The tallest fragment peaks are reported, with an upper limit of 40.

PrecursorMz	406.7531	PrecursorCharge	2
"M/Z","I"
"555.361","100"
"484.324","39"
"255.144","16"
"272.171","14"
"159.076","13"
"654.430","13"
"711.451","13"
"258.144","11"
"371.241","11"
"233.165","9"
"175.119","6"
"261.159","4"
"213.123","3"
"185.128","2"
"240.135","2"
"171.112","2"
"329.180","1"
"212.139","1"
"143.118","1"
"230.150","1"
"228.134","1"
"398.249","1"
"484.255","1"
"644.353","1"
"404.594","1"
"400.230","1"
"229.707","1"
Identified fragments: 175.119: y1, 272.171: y2, 371.241: y3, 484.324: y4, 555.361: y5, 654.430: y6, 711.451: y7, 159.076: b2, 258.144: b3, 329.180: b4, 255.144: y2-NH3, 240.135: b3-H2O, 230.150: a3, 143.118: VA-CO internal, 171.112: VA internal, 185.128: AL internal, 228.134: GVA internal
Match: TGVALVPR, probability 99%
Error: +0.1 ppm; Matched intensity: 91%; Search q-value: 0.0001; Protein match: Serine/threonine-protein kinase/endoribonuclease IRE2 (ERN2, Q76MJ5); Protein's organism: Homo sapiens; Precursor neutral mass: 811.492 Da; Residues the ladder does not order: none

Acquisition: Material from Homo sapiens was analysed. The sample: strain: LS174T; material: colon epithelial cell line. The proteins had been digested by trypsin. The instrument in this experiment was Q Exactive. The peak lists were processed by MaxQuant, which moves fragments of known charge to their 1+ m/z.